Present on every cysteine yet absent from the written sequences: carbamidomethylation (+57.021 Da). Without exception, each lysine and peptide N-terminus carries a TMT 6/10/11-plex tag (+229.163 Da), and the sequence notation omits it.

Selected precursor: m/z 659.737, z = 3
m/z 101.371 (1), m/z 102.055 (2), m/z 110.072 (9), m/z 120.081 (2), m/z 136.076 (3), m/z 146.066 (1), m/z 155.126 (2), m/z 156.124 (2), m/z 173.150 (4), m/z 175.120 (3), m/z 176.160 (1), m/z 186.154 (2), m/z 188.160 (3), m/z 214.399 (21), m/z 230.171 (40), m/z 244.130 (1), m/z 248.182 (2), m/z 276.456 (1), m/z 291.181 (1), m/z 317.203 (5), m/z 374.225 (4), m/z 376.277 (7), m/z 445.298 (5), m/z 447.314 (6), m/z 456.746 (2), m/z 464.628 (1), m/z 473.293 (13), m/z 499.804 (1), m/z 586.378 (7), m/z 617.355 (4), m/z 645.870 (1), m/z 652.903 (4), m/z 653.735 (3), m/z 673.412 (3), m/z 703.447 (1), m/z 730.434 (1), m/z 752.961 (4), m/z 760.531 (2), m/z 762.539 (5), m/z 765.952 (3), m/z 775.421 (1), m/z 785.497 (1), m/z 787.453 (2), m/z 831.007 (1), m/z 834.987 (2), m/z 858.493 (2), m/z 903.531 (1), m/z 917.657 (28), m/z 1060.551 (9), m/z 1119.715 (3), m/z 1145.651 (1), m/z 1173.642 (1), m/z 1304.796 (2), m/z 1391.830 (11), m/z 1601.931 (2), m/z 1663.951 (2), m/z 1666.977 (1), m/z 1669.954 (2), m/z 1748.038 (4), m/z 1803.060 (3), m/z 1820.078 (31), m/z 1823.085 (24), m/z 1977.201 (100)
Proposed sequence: SGVISGGASDLKAK
Match confidence: confident, 99%
Alternative assignments: n/a
Calculated monoisotopic mass: 1976.1875 Da; Species: Homo sapiens; Measured neutral mass: 1976.189 Da; Order not fixed by the main ion series: S9-D10
Fragment ions: 376.277 is y1, 447.314 is y2, 917.657 is y4, 1119.715 is y6, 1304.796 is y9, 652.903 is y9++, 1391.830 is y10, 752.961 is y11++, 831.007 is y13++, 317.203 is b1, 374.225 is b2, 473.293 is b3, 586.378 is b4, 673.412 is b5, 730.434 is b6, 787.453 is b7, 858.493 is b8, 1060.551 is b10, 1173.642 is b11, 765.952 is b12++, 1601.931 is b13, 445.298 is a3, 653.735 is precursor-H2O+++, 1977.201 is precursor, 230.171 is cleaved tag

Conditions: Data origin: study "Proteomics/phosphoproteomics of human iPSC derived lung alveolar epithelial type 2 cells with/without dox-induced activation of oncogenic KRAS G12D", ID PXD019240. Species: Homo sapiens. Digestion of the proteins employed trypsin. Acquisition instrument: Q Exactive HF-X. Fragment m/z values are singly charged equivalents where a charge could be assigned, and as recorded otherwise.